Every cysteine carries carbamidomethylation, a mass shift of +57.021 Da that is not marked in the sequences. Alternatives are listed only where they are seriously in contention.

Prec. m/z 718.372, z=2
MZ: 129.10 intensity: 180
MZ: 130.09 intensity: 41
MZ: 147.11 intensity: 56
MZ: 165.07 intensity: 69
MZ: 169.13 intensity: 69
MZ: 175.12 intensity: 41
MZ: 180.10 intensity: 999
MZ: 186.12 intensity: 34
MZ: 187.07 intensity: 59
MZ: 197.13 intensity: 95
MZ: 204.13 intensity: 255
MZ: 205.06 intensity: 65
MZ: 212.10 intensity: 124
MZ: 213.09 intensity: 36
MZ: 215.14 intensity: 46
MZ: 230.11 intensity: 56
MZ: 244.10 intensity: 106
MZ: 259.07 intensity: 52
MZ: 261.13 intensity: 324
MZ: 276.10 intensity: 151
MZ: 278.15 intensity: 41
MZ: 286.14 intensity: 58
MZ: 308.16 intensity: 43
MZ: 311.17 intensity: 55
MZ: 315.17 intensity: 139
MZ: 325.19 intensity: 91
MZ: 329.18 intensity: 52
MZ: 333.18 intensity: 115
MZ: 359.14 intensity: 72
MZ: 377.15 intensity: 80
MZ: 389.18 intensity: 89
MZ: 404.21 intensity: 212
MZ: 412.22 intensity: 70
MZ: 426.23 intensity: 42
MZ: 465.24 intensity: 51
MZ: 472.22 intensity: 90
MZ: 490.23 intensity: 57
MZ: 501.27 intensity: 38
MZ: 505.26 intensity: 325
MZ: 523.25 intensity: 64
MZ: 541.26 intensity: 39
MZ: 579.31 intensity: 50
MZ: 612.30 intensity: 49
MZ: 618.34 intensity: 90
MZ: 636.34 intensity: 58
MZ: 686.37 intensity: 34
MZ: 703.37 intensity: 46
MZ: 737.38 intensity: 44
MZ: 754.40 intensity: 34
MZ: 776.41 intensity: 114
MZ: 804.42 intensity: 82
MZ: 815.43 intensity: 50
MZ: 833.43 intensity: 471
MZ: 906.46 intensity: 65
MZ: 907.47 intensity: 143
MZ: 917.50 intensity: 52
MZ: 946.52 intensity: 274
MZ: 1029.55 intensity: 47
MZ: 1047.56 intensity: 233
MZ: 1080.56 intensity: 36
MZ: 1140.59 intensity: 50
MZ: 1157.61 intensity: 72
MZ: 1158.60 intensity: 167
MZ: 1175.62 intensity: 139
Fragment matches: 147.11 y1 +K | 204.13 y2 +G | 333.18 y3 +E | 404.21 y4 +A | 505.26 y5 +T | 618.34 y6 +I | 776.41 y8 +GT | 833.43 y9 +G | 946.52 y10 +L | 1047.56 y11 +T | 1175.62 y12 +Q | 261.13 b2 +IM(ox) | 389.18 b3 +Q | 490.23 b4 +T | 129.10 y1-H2O | 130.09 y1-NH3 | 186.12 y2-H2O | 315.17 y3-H2O | 815.43 y9-H2O | 1029.55 y11-H2O | 1157.61 y12-H2O | 1158.60 y12-NH3 | 579.31 y12-H2O^2 | 197.13 b2-CH4SO | 325.19 b3-CH4SO | 426.23 b4-CH4SO | 472.22 b4-H2O | 754.40 b8-CH4SO | 686.37 precursor-CH4SO^2 | 187.07 int. EG | 212.10 int. QT-H2O | 215.14 int. TL | 230.11 int. QT | 276.10 int. M(ox)Q | 329.18 int. TLGG | 359.14 int. M(ox)QT-H2O | 377.15 int. M(ox)QT
ID: IM(ox)QTLGGTITAEGK (0.99)
Intensity explained: 64% | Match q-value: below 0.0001 | Protein: histidine kinase (Fjoh_3820, A5FD80) | Position in protein: 722-735 | Taxon: Flavobacterium johnsoniae

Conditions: The specimen is from Flavobacterium johnsoniae UW101. Conditions of this sample: strain: UW101; material: soluble fraction; extract: SDS-PAGE gel bands, trypsin digest. Protease for the digest: trypsin. The data come from Orbitrap Fusion Lumos.